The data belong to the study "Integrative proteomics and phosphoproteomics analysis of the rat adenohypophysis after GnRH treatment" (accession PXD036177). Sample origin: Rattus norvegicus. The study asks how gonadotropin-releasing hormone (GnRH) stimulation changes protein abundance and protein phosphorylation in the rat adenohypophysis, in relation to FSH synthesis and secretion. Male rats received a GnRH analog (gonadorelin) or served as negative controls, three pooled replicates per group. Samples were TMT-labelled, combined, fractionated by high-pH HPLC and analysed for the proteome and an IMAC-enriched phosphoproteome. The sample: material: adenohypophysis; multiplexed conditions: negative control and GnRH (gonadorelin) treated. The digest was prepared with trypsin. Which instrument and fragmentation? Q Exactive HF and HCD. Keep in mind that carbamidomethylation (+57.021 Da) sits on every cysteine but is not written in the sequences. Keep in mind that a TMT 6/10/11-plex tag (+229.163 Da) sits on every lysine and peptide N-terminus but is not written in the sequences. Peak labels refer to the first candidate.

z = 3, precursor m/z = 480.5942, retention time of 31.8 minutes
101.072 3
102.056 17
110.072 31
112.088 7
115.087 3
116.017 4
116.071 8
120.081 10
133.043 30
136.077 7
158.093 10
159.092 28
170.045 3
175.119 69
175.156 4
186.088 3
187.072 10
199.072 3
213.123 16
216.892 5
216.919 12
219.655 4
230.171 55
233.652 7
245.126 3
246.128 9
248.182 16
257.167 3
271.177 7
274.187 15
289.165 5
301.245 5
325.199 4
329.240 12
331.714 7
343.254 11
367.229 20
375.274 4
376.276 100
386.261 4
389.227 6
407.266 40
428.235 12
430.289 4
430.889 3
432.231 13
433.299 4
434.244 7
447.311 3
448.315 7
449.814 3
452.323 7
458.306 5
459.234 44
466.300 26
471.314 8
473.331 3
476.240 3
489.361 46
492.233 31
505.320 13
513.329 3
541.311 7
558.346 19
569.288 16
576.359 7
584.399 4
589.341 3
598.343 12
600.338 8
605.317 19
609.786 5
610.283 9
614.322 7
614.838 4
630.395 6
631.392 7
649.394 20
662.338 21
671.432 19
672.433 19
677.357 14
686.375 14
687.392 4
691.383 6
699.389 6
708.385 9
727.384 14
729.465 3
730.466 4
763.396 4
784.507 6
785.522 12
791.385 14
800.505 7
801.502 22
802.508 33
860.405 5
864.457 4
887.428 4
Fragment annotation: [(376.276, "y1"), (489.361, "y2"), (649.394, "y3"), (325.199, "y3²⁺"), (492.233, "b2"), (605.317, "b3"), (662.338, "b4"), (791.385, "b5"), (428.235, "b2-CH4SO"), (598.343, "b4-CH4SO"), (727.384, "b5-CH4SO"), (102.056, "E immonium"), (133.043, "C(cam) immonium"), (230.171, "cleaved tag")]
Sequence: M(ox)DLGECLK (very strong)
Theoretical neutral mass: 1438.7566 Da | Error: +2.9 ppm | Share of listed intensity explained: 31% | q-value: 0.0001 | Protein: RNA-binding protein Luc7-like (Luc7l2, B2RYP6) | Residues: 54-61 | Organism: Rattus norvegicus | Neutral mass: 1438.761 Da | Residues the ladder does not order: M1-D2